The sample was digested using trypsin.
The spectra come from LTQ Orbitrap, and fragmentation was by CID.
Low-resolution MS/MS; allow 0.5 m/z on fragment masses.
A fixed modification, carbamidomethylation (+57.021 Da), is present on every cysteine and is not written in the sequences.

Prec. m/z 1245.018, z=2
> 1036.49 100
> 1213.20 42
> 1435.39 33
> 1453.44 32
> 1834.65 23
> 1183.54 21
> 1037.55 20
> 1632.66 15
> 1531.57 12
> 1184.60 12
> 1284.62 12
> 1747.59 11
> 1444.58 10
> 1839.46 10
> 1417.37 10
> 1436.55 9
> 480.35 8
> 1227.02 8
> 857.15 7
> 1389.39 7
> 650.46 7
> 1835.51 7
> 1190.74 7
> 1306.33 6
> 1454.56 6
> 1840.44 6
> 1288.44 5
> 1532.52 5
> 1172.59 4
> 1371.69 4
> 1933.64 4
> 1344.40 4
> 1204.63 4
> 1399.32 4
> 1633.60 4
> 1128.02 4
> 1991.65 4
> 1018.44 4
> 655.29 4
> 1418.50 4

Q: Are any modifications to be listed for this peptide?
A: Yes (oxidation on M2 and oxidation on M5).

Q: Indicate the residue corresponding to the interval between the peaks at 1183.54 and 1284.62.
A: The spacing comes out at 101.08. That corresponds to threonine (T), residue mass 101.05.

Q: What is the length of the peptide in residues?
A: The peptide has 22 residues.

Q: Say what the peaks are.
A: 1036.49 (y9), 1435.39 (b13-H2O), 1453.44 (b13), 1834.65 (y16), 1183.54 (y10), 1037.55 (y9 13C), 1632.66 (y14), 1531.57 (y13), 1184.60 (y10 13C), 1284.62 (y11), 1747.59 (y15), 1444.58 (y12), 1839.46 (b17), 1436.55 (b13-H2O 13C), 480.35 (y3), 857.15 (b8), 650.46 (y5), 1835.51 (y16 13C), 1306.33 (b12), 1454.56 (b13 13C), 1840.44 (b17 13C), 1288.44 (b12-H2O), 1933.64 (y17), 1633.60 (y14 13C), 1128.02 (y20²⁺), 1991.65 (b19-H2O), 1018.44 (y9-H2O), 655.29 (b6)

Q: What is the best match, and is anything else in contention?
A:
- SM[+15.9949]SSM[+15.9949]VSDTSCTFPSSDGIFWK: 99%

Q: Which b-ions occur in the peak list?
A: b6, b8, b12, b13 and b17.